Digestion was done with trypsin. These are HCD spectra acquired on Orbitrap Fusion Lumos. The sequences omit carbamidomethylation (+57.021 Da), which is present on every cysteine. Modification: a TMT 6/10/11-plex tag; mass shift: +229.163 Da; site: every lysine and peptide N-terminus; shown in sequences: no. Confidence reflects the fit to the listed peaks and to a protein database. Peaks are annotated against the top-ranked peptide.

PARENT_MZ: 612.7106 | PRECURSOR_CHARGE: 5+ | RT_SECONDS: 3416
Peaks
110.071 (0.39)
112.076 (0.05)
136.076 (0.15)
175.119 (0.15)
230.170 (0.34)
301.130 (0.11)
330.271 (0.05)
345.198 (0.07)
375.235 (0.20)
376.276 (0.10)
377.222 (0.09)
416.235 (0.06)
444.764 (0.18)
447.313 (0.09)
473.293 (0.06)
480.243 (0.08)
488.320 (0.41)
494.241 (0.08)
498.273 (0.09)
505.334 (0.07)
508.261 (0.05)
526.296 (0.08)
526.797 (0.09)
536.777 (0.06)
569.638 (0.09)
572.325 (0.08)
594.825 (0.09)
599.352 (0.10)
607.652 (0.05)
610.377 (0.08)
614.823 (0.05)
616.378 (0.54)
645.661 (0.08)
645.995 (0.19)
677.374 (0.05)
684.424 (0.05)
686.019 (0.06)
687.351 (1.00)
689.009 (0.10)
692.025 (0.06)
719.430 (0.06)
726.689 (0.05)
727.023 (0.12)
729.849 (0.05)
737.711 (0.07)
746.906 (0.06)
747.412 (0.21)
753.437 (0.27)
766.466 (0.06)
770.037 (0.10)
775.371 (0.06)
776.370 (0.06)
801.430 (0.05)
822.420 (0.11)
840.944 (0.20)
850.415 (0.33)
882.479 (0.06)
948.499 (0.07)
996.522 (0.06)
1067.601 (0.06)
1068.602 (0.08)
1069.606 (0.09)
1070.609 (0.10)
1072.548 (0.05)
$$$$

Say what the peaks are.
175.119 y(1), 375.235 y(3), 488.320 y(4), 616.378 y(5), 753.437 y(6), 377.222 y(6)^2, 882.479 y(7), 996.522 y(8), 416.235 b(2), 494.241 b(6)^2, 645.661 b(12)^3, 726.689 b(14)^3, 599.352 y(5)-17, 301.130 YH internal, 505.334 FK internal, 719.430 FKVD internal, 110.071 Imm-H, 136.076 Imm-Y, 230.170 whole tag, 645.995 b(12)^3 13C, 727.023 b(14)^3 13C

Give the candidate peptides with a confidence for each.
ADRDYHFKVDNDENEHQLSLR
Estimated probability: 0.99

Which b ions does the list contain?
b2, b6, b12 and b14.

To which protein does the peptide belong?
Nucleophosmin (NPM1, Q3T160, Bos taurus), residues 25 to 45; it is shared, with other genes numbering 2.

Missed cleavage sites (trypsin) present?
2 missed, following R3 and K8.